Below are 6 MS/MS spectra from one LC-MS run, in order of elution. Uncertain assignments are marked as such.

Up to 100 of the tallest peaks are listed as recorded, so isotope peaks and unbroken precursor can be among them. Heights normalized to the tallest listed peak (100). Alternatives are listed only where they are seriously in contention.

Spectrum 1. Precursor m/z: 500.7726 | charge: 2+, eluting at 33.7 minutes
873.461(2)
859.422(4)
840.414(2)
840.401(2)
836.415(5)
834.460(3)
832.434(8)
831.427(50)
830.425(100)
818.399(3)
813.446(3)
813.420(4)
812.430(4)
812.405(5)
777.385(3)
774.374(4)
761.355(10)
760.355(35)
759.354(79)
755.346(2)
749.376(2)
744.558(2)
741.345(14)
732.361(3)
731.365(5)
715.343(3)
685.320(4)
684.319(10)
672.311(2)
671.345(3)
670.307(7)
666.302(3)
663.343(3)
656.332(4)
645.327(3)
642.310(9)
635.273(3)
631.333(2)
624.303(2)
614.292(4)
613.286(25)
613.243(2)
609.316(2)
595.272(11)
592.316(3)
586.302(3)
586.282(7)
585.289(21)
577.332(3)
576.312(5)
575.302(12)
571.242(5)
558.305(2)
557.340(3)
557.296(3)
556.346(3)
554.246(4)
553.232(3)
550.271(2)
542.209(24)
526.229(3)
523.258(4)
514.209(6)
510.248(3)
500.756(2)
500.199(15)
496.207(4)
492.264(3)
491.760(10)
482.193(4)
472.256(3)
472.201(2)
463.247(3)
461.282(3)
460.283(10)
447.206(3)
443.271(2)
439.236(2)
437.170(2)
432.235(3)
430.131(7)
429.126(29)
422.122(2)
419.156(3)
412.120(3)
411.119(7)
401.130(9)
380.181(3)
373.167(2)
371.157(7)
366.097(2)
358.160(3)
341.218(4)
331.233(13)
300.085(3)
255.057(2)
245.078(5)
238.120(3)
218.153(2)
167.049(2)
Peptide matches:
1) GLVS[Dehydrated]SDELAK - possible
2) GLVSS[Dehydrated]DELAK - possible
Observed mass: 999.531 Da
Annotation (top candidate): y2 (218.15) | y3 (331.23) | y4 (460.28) | y5 (575.30) | y7 (731.37) | y8 (830.43) | y9²⁺ (472.26) | b7 (670.31) | y5-H2O (557.30) | y8-H2O (812.41) | y9-H2O²⁺ (463.25) | b6-H2O (523.26) | b9-H2O (836.42) | a7 (642.31) | prec-H2O²⁺ (491.76) | int DEL (358.16) | int VS[Dehydrated]SD (371.16) | int S[Dehydrated]SDE (401.13) | y4+i (461.28) | prec-H2O²⁺+i (492.26) | y8+i (831.43) | y8+2i (832.43)

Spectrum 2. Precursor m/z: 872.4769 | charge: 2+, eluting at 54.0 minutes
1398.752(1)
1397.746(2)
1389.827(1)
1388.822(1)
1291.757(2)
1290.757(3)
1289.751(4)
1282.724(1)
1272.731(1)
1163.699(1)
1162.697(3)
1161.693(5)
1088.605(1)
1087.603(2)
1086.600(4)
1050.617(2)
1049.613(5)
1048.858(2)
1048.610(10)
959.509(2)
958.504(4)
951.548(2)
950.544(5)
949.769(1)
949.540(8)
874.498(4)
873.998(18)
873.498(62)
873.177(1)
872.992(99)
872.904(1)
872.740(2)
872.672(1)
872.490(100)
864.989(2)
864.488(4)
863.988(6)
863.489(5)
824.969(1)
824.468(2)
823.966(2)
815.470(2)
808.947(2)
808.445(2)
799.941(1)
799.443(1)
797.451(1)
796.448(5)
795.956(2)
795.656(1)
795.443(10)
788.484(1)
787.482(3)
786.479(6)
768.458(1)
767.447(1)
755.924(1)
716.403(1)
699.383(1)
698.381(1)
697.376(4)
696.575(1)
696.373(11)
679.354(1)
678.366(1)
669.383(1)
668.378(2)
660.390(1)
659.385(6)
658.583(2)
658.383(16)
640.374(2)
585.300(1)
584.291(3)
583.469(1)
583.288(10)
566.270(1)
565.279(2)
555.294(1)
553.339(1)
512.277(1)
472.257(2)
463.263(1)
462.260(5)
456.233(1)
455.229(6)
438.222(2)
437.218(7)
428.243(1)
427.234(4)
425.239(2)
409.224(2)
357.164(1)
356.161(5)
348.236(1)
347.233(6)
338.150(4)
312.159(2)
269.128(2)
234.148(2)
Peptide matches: no confident match
Observed mass: 1742.939 Da

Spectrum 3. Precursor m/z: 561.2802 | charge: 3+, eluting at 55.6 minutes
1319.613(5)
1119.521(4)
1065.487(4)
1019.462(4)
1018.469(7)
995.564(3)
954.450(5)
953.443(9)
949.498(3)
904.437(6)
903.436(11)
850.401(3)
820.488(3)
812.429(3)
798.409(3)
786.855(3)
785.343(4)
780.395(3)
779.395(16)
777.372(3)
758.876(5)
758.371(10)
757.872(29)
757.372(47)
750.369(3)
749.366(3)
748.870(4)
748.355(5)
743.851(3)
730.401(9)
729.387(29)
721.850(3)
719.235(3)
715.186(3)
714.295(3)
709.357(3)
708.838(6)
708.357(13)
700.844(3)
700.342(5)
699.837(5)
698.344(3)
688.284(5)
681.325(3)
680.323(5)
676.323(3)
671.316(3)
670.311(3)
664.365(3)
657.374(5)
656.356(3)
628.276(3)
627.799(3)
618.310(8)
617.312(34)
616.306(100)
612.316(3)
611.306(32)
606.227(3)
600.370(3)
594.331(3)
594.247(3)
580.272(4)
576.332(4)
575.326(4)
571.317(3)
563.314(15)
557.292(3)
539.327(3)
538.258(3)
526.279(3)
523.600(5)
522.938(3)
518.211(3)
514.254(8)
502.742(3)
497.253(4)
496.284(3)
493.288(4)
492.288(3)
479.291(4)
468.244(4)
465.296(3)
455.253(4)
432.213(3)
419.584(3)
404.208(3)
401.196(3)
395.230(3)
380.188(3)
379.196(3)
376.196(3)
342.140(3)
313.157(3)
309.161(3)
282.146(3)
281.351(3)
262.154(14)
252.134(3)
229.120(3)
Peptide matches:
1) APPPSLTDC[Propionamide]IGTVD[Dehydrated]SR - likely
2) APPPSLTDC[Propionamide]IGT[Dehydrated]VDSR - unlikely
Organism: Homo sapiens
Observed mass: 1680.819 Da
Annotation (top candidate): y2 (262.15) | y6 (616.31) | y7 (729.39) | y8 (903.44) | y9 (1018.47) | y10 (1119.52) | y12 (1319.61) | y13²⁺ (708.84) | y14²⁺ (757.37) | b6 (563.31) | b7 (664.37) | b8 (779.40) | b9 (953.44) | y3-NH3 (342.14) | y13-H2O²⁺ (699.84) | y13-NH3²⁺ (700.34) | y14-H2O²⁺ (748.36) | y14-NH3²⁺ (748.87) | int PPS (282.15) | int PPPS (379.20) | int PPSL (395.23) | int PSLTD (514.25) | int PPSLTD (611.31) | y6+i (617.31) | y6+2i (618.31) | y13-NH3²⁺+i (700.84) | y14-NH3²⁺+i (749.37) | y14²⁺+i (757.87) | y14²⁺+2i (758.37) | y14²⁺+3i (758.88) | b8+i (780.40) | y8+i (904.44) | b9+i (954.45)

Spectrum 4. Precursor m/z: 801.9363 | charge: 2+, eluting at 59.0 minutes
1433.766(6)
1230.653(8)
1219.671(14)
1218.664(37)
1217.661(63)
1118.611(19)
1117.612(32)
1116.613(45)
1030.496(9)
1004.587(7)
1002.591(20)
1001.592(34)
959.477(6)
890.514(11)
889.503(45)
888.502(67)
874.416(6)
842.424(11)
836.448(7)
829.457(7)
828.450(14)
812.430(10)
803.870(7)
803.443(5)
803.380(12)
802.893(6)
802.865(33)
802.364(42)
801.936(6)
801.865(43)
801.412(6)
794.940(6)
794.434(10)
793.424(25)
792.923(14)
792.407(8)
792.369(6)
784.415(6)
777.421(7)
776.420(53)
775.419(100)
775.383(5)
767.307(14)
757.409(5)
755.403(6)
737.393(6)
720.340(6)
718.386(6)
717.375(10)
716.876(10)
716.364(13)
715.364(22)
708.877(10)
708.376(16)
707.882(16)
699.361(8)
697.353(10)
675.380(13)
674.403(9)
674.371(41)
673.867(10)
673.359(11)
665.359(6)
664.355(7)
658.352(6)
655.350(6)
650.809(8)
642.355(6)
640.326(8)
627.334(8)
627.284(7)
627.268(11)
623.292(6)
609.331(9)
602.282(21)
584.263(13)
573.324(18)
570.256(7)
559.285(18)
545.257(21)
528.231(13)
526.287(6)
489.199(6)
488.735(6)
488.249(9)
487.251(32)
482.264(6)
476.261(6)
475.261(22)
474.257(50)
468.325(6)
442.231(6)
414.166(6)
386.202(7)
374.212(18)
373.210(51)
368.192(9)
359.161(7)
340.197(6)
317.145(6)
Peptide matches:
1) GISQTN[Deamidated]LITTVTPEK - confident
Matched intensity: 68%
Bonds covered: 11 of 14
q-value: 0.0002
Organism: Homo sapiens
Observed mass: 1601.858 Da
Annotation: y3 (373.21) | y4 (474.26) | y5 (573.32) | y6 (674.37) | y7 (775.42) | y8 (888.50) | y9 (1001.59) | y10 (1116.61) | y11 (1217.66) | y11²⁺ (609.33) | y12²⁺ (673.36) | y13²⁺ (716.88) | b4 (386.20) | b5 (487.25) | b6 (602.28) | b7 (715.36) | b8 (828.45) | b12 (1230.65) | y7-H2O (757.41) | y12-H2O²⁺ (664.36) | y13-H2O²⁺ (707.88) | y13-NH3²⁺ (708.38) | b4-H2O (368.19) | b6-H2O (584.26) | b7-H2O (697.35) | prec-H2O²⁺ (792.92) | prec-NH3²⁺ (793.42) | prec²⁺ (801.94) | int SQT (317.15) | y3+i (374.21) | y4+i (475.26) | y4+2i (476.26) | y12²⁺+i (673.87) | y6+i (675.38) | y13-NH3²⁺+i (708.88) | b7+i (716.36) | y13²⁺+i (717.38) | y7+i (776.42) | y7+2i (777.42) | b8+i (829.46) | y8+i (889.50) | y8+2i (890.51) | y9+i (1002.59) | y10+i (1117.61) | y10+2i (1118.61) | y11+i (1218.66) | y11+2i (1219.67)

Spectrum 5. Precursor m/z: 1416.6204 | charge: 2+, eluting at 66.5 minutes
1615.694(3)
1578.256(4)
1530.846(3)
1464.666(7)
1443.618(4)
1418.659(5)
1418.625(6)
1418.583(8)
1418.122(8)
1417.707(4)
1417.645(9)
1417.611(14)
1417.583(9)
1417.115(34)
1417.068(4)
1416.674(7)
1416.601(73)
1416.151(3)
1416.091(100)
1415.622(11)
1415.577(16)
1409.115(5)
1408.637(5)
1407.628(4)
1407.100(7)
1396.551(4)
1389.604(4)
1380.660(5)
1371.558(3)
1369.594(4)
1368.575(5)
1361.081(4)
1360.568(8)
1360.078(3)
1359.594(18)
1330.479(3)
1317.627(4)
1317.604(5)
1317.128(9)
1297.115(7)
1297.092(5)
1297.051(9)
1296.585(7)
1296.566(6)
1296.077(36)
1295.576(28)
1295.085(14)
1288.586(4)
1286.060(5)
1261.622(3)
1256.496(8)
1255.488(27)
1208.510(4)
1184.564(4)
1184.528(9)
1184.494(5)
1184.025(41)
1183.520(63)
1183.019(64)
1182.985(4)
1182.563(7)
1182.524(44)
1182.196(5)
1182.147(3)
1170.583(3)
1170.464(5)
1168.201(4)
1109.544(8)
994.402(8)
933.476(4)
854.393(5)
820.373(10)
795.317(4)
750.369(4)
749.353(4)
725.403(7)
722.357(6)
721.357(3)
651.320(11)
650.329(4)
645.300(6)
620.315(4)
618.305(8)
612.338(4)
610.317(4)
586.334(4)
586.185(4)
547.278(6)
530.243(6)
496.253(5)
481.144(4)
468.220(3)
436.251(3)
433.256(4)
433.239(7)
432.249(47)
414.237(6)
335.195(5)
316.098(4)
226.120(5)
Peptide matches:
1) [Carbamyl]-AEPQPPSGGLTDEAALSC[Propionamide]C[Propionamide]SDADPSTK - likely
Observed mass: 2831.226 Da
Annotation: y3 (335.20) | y4 (432.25) | y5 (547.28) | y6 (618.31) | y8 (820.37) | y9 (994.40) | y11 (1255.49) | y12 (1368.58) | y23²⁺ (1182.52) | y25²⁺ (1295.09) | y26²⁺ (1359.59) | b15 (1464.67) | y4-H2O (414.24) | y5-NH3 (530.24) | y25-H2O²⁺ (1286.06) | b6-H2O (645.30) | prec-H2O²⁺ (1407.63) | y4+i (433.26) | y23²⁺+i (1183.02) | y23²⁺+2i (1183.52) | y23²⁺+3i (1184.03) | y11+i (1256.50) | y25²⁺+i (1295.58) | y25²⁺+2i (1296.08) | y25²⁺+3i (1296.59)

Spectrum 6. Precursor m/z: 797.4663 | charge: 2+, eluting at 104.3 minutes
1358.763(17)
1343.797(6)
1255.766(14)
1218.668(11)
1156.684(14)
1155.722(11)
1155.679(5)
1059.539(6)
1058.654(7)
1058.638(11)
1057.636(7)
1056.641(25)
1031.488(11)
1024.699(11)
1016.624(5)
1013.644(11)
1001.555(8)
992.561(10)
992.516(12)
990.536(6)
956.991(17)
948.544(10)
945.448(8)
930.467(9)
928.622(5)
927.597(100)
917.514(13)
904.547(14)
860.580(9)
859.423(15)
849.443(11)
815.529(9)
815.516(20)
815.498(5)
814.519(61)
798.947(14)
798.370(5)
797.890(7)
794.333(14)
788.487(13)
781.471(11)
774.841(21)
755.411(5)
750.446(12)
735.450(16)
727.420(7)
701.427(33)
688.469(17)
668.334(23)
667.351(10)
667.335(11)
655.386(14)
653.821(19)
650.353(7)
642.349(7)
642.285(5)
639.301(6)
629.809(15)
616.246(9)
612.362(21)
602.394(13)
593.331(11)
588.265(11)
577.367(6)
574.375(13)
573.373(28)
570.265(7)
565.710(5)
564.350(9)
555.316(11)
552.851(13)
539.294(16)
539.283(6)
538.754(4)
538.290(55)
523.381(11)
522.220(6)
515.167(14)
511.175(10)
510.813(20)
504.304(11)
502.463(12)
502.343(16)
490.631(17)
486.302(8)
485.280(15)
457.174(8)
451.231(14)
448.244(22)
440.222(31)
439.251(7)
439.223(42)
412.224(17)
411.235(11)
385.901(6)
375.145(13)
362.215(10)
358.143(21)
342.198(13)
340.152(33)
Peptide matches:
1) [Glu->pyro-Glu]-EVEVVEIIQATIIR - likely
Observed mass: 1592.918 Da
Annotation: y4 (502.34) | y5 (573.37) | y6 (701.43) | y7 (814.52) | y8 (927.60) | y9 (1056.64) | y10 (1155.72) | b3 (340.15) | b4 (439.22) | b5 (538.29) | b6 (667.34) | b5+i (539.29) | y5+i (574.38) | y7+i (815.52) | y7+i (815.53) | y9+i (1057.64)

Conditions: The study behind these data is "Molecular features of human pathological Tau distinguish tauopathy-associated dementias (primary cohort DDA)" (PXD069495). The sample is from Homo sapiens. The sample: material: cerebral cortex; clinical group: Alzheimer disease; extract: sarkosyl-insoluble fraction. Digestion enzyme: trypsin. Mass spectrometer: timsTOF Pro.